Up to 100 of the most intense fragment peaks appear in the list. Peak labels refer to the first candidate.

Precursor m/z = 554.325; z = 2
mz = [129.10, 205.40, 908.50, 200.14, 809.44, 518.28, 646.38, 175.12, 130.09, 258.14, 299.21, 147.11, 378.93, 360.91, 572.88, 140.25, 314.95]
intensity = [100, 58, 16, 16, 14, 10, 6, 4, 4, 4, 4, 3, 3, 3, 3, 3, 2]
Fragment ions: {"y1 +K": 147.11, "y4 +LEE": 518.28, "y5 +K": 646.38, "y6 +Y": 809.44, "y7 +V": 908.50, "b2 +AK": 200.14, "b3 +V": 299.21, "y1-H2O": 129.10, "y1-NH3": 130.09, "y2-H2O": 258.14}
Sequences that fit:
#1 AKVYKLEEK, 99%
Elemental formula: C51H86N12O15 | Bonds covered: 5 of 8 | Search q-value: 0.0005 | Protein: Toprim domain-containing protein (PF1867, Q8TZW0) | Taxon: Pyrococcus furiosus | Measured neutral mass: 1106.635 Da | Order taken from the database: A1-K2, L6-E8

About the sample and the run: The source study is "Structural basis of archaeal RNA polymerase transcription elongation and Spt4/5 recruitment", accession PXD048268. Species: Pyrococcus furiosus. Recorded for this sample: material: His-tag affinity eluate from cell lysate; genotype: His-tagged rpoD (RNA polymerase subunit D); treatment: pulldown bait: His-tagged RNA polymerase; time: 12 hours growth; medium: half-strength SME with yeast extract, peptone, pyruvate; setting: 95 °C, anaerobic. Enzyme used for proteolysis: trypsin. Recorded on Q Exactive HF.